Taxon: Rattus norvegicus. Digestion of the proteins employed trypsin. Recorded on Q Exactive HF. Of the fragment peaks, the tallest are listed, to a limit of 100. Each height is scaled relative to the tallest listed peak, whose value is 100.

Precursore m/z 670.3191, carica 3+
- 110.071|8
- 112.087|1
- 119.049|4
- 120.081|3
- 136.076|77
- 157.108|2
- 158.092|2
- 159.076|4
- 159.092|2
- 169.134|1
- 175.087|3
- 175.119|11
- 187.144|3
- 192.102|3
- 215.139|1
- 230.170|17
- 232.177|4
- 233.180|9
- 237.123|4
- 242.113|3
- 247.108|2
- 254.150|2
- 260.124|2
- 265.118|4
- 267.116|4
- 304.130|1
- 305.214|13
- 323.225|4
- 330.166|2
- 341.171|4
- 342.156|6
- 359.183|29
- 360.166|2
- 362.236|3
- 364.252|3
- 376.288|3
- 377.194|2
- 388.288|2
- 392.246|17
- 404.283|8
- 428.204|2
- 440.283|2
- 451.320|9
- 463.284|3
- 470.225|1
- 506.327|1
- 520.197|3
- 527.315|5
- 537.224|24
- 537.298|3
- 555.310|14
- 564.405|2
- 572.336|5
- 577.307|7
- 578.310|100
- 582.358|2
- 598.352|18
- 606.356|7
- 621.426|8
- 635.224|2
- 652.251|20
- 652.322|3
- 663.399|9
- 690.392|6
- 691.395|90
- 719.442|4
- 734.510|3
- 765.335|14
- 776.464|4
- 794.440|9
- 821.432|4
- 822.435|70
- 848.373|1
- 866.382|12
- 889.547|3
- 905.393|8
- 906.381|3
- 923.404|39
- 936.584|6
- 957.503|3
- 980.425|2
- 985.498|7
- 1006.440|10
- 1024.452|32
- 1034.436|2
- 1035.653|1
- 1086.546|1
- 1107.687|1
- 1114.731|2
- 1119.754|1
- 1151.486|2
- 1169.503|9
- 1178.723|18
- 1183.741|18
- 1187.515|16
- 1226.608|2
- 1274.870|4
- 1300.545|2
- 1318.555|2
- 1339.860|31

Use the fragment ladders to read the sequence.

The precursor at m/z 670.3191, charge 3+, has a neutral mass of 2007.935 Da.

The y ladder begins at 19.018 (water plus a proton) and is read from the C-terminus:
y1 175.119: +156.101 = R
y? 377.194: +202.075 = a gap that could be A + M, or D + S
y? 537.224: +160.030 = C(+57.02)
y? 652.251: +115.027 = D
y? 765.335: +113.084 = L/I
y? 866.382: +101.047 = T
y? 923.404: +57.022 = G
y? 1024.452: +101.048 = T
y? 1187.515: +163.063 = Y
y? 1318.555: +131.040 = M
Between the last y ion and the whole peptide (MH+): 690.39 = residues not identified by this step

b-ion series, N-terminus onward, starting at 1.007 (a proton):
b1 362.236: +361.229 = G with the terminal +304.21
b2 463.284: +101.048 = T
b3 578.310: +115.026 = D
b4 691.395: +113.085 = L/I
b5 822.435: +131.040 = M
b6 985.498: +163.063 = Y
b7 1086.546: +101.048 = T

Putting the steps together: (+304.21)-GTDLMYTGTLDC(+57.02)[202.075]R. This is not a full sequence. L = Leu or Ile.

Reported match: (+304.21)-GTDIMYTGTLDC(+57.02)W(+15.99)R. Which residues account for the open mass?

Gap 202.075 -> W(+15.99) (202.074)
The peptide's calculated mass is 2007.935 Da.

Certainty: very likely
Annotated peaks:
175.12	y_1
377.19	y_2
537.22	y_3
652.25	y_4
765.34	y_5
866.38	y_6
923.40	y_7
1024.45	y_8
1187.52	y_9
1318.56	y_10
362.24	b_1
463.28	b_2
578.31	b_3
691.40	b_4
822.44	b_5
985.50	b_6
1086.55	b_7
157.11	y_1-H2O
158.09	y_1-NH3
359.18	y_2-H2O
360.17	y_2-NH3
520.20	y_3-NH3
635.22	y_4-NH3
848.37	y_6-H2O
905.39	y_7-H2O
906.38	y_7-NH3
1006.44	y_8-H2O
1169.50	y_9-H2O
1300.55	y_10-H2O
1226.61	b_9-H2O
663.40	a_4
794.44	a_5
957.50	a_6
159.08	int. TG
187.14	int. TL-CO
215.14	int. TL
237.12	int. YT-CO
242.11	int. TGT-H2O
247.11	int. YT-H2O
260.12	int. TGT
265.12	int. YT
330.17	int. TDI
112.09	immonium R-NH3
136.08	immonium Y
159.09	immonium W
305.21	intact tag